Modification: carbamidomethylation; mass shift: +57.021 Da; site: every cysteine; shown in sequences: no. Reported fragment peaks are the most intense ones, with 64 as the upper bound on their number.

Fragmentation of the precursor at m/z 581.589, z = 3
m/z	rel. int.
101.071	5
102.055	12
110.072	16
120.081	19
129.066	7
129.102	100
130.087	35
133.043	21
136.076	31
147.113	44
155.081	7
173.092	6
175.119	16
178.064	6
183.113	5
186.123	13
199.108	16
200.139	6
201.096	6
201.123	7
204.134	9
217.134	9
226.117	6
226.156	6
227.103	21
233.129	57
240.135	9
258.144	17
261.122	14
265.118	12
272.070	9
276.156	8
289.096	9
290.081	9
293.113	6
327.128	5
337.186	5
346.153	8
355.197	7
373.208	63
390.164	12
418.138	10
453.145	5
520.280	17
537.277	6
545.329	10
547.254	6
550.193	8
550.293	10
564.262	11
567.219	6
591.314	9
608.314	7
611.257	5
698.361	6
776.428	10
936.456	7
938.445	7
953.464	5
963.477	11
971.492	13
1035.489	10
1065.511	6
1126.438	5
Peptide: PYECQECGKAFPEK, 0.99
Formula: C75H111N19O25S2 | Bond coverage: 11 of 13 | Order not shown by the fragments: P1-Y2, G8-K9
Ions assigned:
- y1, 147.113
- y2, 276.156
- y3, 373.208
- y4, 520.280
- y5, 591.314
- y7, 776.428
- y8, 936.456
- y9, 1065.511
- b2, 261.122
- b3, 390.164
- b4, 550.193
- y1-H2O, 129.102
- y1-NH3, 130.087
- y2-H2O, 258.144
- y3-H2O, 355.197
- a2, 233.129
- int(GK), 186.123
- int(PE-CO), 199.108
- int(KA), 200.139
- int(PE), 227.103
- int(YE-CO), 265.118
- int(EC-H2O), 272.070
- int(CQ), 289.096
- int(EC), 290.081
- int(YE), 293.113
- int(CGK), 346.153
- int(ECQ), 418.138
- int(YEC), 453.145
- immonium Q, 101.071
- immonium E, 102.055
- immonium F, 120.081
- immonium C(cam), 133.043
- immonium Y, 136.076

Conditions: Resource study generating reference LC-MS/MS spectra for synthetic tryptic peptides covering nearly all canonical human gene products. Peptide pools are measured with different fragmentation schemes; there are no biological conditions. Experimental condition: run type: standard. Precursor fragmentation: HCD. The peptides are synthetic standards.